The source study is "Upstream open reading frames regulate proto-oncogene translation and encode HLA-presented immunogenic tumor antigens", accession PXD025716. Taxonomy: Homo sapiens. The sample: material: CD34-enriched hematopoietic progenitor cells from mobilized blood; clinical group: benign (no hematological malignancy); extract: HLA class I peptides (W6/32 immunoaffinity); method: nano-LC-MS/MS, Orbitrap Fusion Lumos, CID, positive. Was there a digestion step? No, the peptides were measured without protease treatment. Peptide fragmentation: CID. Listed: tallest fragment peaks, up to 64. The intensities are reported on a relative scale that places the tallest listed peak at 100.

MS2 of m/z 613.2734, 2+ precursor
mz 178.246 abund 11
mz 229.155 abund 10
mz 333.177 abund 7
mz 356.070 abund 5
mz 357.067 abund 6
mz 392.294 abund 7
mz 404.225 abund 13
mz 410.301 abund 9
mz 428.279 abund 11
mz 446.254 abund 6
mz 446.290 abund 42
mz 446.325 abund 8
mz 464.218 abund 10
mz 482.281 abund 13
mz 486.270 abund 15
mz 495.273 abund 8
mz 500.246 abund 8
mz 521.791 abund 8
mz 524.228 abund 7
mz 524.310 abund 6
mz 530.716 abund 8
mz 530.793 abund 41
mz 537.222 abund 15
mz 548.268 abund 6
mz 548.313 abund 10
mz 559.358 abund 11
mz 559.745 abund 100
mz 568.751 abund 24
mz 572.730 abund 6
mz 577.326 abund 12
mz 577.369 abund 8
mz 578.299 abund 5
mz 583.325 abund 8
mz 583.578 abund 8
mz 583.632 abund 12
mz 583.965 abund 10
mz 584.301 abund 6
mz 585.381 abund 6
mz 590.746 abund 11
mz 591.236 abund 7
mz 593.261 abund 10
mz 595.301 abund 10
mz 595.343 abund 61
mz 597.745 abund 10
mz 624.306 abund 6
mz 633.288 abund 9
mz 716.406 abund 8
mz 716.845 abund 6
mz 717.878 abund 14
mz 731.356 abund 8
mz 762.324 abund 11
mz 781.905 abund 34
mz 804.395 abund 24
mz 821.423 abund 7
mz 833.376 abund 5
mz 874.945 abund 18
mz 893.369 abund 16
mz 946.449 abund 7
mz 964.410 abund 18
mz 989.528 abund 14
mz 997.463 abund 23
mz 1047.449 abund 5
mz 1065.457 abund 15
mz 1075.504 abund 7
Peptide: LDFEQEMATAA, 0.90
Calculated mass: 1224.5333 Da
Share of listed intensity explained: 12%
Cleavages seen: 5 of 10
Neutral mass: 1224.532 Da
Matched peaks: y4 (333.18) | y5 (464.22) | y6 (593.26) | b5 (633.29) | b6 (762.32) | b7 (893.37) | b8 (964.41) | b9-H2O (1047.45) | b9 (1065.46)